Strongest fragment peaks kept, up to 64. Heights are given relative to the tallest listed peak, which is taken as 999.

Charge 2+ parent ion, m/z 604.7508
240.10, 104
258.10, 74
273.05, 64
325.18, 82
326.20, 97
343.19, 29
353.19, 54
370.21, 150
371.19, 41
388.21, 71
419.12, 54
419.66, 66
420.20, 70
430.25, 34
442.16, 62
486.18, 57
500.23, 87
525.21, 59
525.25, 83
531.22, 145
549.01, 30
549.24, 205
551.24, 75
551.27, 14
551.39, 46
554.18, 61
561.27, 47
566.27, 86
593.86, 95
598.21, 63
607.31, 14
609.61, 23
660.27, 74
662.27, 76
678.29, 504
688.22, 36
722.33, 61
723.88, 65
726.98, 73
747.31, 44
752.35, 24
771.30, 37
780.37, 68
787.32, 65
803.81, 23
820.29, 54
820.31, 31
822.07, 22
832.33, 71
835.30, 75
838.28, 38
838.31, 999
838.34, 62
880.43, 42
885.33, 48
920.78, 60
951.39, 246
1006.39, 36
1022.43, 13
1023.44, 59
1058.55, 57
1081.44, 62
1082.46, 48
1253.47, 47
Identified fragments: y3 +NMR (420.20); y4 +E (549.24); y5 +E (678.29); y6 +C[Carbamidomethyl] (838.31); y6++ (419.66); y7 +L (951.39); y8 +A (1022.43); b4 (371.19); b5 +C[Carbamidomethyl] (531.22); b6 +E (660.27); y6-H2O (820.31); b3-H2O (240.10); b4-H2O (353.19); b7-H2O (771.30); b8-H2O (885.33); internal C[Carbamidomethyl]EE (419.12)
Leading candidate: EGALC[Carbamidomethyl]EENMR
P(correct): 99%
Runners-up: none found
Elemental formula: C46H77N15O19S2 | Calculated mass: 1207.4962 Da | Matched intensity: 49% | Taxon: Homo sapiens | Order not fixed by the main ion series: E1-G2, N8-R10

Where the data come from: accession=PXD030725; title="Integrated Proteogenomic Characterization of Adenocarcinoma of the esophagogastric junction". The biological material was derived from Homo sapiens. The sample: material: esophagogastric junction tissue. Protease for the digest: trypsin. Instrument for these spectra: autoflex.